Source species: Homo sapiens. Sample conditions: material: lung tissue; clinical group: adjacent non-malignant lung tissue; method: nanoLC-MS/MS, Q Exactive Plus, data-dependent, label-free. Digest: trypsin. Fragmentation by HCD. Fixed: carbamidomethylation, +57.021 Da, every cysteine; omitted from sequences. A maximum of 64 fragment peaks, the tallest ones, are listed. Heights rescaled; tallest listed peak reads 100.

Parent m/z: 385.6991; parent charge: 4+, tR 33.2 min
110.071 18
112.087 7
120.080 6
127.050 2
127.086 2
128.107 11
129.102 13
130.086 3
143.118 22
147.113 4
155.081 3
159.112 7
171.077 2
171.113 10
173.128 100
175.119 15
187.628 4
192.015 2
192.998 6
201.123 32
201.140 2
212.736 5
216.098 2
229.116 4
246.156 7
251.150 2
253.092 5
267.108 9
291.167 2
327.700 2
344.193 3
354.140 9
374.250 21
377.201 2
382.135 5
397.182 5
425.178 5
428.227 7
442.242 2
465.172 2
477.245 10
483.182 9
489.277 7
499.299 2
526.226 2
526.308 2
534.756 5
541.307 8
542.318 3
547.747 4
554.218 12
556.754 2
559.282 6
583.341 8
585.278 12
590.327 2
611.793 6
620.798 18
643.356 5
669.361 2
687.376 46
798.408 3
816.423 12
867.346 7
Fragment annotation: {"y1+": 147.113, "y3+": 374.250, "y3++": 187.628, "y4+": 489.277, "y5+": 590.327, "y6+": 687.376, "y6++": 344.193, "y7+": 816.423, "y8++": 477.245, "y9++": 534.756, "y10++": 585.278, "y11++": 620.798, "b2+": 201.123, "y1-H2O+": 129.102, "y1-NH3+": 130.086, "y6-H2O+": 669.361, "y7-H2O+": 798.408, "y11-H2O++": 611.793, "a2+": 173.128, "VA-CO internal": 143.118, "VA internal": 171.113, "DH internal": 253.092, "HE internal": 267.108, "TDH internal": 354.140, "DHE internal": 382.135, "ATDH internal": 425.178, "TDHE internal": 483.182, "Imm-H": 110.071, "Imm-R-NH3": 112.087}
Hits:
#1 SIVATDHEPTDARK, very strong
PTMs: none; Share of listed intensity explained: 71%; Protein match: Glutamyl aminopeptidase (ENPEP, Q07075); Protein's organism: Homo sapiens